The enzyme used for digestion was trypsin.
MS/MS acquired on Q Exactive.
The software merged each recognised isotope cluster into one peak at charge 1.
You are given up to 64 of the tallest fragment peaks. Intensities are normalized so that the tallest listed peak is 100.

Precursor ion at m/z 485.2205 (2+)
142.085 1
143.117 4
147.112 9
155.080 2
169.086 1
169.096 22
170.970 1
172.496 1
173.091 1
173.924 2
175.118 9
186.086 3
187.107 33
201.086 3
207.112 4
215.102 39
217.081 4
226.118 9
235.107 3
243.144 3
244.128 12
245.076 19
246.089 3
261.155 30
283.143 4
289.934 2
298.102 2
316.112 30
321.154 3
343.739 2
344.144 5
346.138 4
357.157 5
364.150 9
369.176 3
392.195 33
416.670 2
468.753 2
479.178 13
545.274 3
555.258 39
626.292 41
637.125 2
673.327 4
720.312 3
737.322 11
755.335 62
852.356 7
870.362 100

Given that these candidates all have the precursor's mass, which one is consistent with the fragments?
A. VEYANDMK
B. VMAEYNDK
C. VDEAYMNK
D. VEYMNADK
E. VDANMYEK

C: VDEAYMNK.

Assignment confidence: near certain, 99%
Peaks accounted for:
m/z 147.11: y_1
m/z 173.09: int(EA-CO)
m/z 187.11: a_2
m/z 201.09: int(EA)
m/z 207.11: int(AY-CO)
m/z 215.10: b_2
m/z 217.08: int(DE-CO)
m/z 235.11: int(AY)
m/z 243.14: y_2-H2O
m/z 244.13: y_2-NH3
m/z 245.08: int(DE)
m/z 246.09: int(MN)
m/z 261.16: y_2
m/z 298.10: int(DEA-H2O)
m/z 316.11: int(DEA)
m/z 344.14: b_3
m/z 346.14: int(EAY-H2O)
m/z 364.15: int(EAY)
m/z 392.20: y_3
m/z 479.18: int(DEAY)
m/z 555.26: y_4
m/z 626.29: y_5
m/z 737.32: y_6-H2O
m/z 755.34: y_6
m/z 852.36: y_7-H2O
m/z 870.36: y_7